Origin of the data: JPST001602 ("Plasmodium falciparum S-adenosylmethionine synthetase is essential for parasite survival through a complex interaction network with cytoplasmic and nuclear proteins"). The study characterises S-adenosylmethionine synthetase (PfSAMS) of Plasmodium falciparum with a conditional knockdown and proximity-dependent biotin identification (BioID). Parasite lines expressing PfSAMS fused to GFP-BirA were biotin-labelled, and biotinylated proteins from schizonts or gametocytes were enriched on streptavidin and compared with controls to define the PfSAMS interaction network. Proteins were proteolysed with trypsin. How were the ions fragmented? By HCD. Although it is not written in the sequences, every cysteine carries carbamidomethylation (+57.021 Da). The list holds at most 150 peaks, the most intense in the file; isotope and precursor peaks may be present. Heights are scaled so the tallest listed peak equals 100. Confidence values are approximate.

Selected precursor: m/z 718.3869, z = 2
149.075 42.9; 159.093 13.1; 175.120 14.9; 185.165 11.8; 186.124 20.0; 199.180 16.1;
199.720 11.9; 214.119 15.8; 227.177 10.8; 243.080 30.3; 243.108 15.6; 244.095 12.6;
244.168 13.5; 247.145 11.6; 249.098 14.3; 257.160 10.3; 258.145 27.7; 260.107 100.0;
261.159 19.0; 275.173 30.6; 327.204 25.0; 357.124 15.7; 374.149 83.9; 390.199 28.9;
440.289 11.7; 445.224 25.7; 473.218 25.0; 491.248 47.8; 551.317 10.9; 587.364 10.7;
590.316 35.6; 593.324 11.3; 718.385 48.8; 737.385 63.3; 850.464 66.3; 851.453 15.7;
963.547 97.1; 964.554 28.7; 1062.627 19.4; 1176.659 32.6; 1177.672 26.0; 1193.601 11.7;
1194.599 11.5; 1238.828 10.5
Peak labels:
m/z 186.12: int. NV-CO
m/z 199.18: int. II-CO
m/z 214.12: int. NV
m/z 227.18: int. II
m/z 243.08: b2-NH3
m/z 243.11: int. QN
m/z 244.10: int. DQ
m/z 247.15: int. FV
m/z 257.16: y2-H2O
m/z 258.15: y2-NH3
m/z 260.11: b2
m/z 261.16: int. IF
m/z 275.17: y2
m/z 327.20: int. NVI
m/z 357.12: b3-NH3
m/z 374.15: b3
m/z 390.20: y3
m/z 440.29: int. NVII
m/z 445.22: a4
m/z 473.22: b4
m/z 491.25: y4
m/z 590.32: y5
m/z 718.39: prec++
m/z 737.39: y6
m/z 850.46: y7
m/z 963.55: y8
m/z 964.55: y8 isotope
m/z 1062.63: y9
m/z 1176.66: y10
m/z 1177.67: y10 isotope
Possible sequences:
  MQNVIIFVTDQK (confident)
Mods: none
Formula: C64H106N16O19S
Theoretical neutral mass: 1434.7541 Da
Mass error: +3.6 ppm
Share of listed intensity explained: 83%
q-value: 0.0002
Stretches of unproven order: M1-Q2, Q11-K12